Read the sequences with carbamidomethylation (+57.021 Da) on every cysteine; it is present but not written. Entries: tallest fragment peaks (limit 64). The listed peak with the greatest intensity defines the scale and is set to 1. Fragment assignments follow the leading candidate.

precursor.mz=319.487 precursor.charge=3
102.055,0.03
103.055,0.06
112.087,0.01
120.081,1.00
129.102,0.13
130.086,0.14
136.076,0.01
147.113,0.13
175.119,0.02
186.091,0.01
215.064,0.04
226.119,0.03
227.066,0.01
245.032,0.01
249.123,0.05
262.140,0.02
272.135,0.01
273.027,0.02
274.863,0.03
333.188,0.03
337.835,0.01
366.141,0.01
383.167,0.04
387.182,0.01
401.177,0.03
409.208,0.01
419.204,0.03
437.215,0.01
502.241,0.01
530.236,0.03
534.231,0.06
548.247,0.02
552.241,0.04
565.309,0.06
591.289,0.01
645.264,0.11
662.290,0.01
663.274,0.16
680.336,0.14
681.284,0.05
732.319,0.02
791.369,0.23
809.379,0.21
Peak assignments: 102.06 (immonium E); 112.09 (immonium R-17); 120.08 (immonium F); 129.10 (y1-18); 130.09 (y1-17); 147.11 (y1); 249.12 (a2); 262.14 (y2); 272.14 (internal DR); 383.17 (internal EDR-18); 401.18 (internal EDR); 409.21 (y3); 419.20 (internal DRF); 530.24 (b4-18); 534.23 (internal DRFD); 548.25 (b4); 565.31 (y4); 680.34 (y5); 791.37 (y6-18); 809.38 (y6)
Matches:
- FEDRFDK (prob. 99%)
Mods: none
Backbone bonds with an ion: 6 of 6
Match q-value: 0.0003
Source protein: Transmembrane 9 superfamily member 3 (TM9SF3, Q9HD45)
Position in protein: 204-210
Protein's organism: Homo sapiens
Residues whose order the peaks leave open: none

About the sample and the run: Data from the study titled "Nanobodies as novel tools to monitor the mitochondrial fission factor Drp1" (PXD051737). Derived from Homo sapiens. Sample conditions: strain: HEK293; material: cell lysate pull-down (bound fraction); extract: nanotrap immunoprecipitation. The protease used was trypsin. MS/MS acquired on Q Exactive HF. Fragment m/z values are singly charged equivalents where a charge could be assigned, and as recorded otherwise.